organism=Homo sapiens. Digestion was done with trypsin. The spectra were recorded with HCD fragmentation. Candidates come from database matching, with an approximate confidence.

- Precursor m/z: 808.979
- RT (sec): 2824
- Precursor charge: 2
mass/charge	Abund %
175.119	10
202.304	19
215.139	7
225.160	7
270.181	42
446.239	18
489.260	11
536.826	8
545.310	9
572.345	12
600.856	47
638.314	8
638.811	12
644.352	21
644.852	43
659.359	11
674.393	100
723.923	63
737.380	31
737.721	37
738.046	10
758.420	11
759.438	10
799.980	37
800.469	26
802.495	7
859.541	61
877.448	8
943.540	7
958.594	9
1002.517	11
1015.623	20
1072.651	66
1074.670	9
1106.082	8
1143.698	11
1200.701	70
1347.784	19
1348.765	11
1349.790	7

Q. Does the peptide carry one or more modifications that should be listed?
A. No modification to report.

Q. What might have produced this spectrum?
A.
1) VAVFGAGGVGKSSLVLR	firm

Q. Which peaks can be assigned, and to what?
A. 175.119 [y1], 859.541 [y8], 958.594 [y9], 1015.623 [y10], 1072.651 [y11], 536.826 [y11^2+], 1143.698 [y12], 572.345 [y12^2+], 1200.701 [y13], 600.856 [y13^2+], 1347.784 [y14], 674.393 [y14^2+], 723.923 [y15^2+], 759.438 [y16^2+], 270.181 [b3], 545.310 [b6], 659.359 [b8], 758.420 [b9], 943.540 [b11], 799.980 [p-18^2+], 800.469 [p-17^2+]

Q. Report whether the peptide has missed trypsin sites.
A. Cleavage was missed after K11, for a total of 1.

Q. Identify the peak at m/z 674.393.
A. m/z 674.393 is assigned as y14^2+, that is, the last 14 residues (FGAGGVGKSSLVLR), charge 2+.

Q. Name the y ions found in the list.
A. y1, y8, y9, y10, y11, y12, y13, y14, y15 and y16.

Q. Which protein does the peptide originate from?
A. GTP-binding protein Di-Ras2 (DIRAS2, Q96HU8), residues 10 to 26.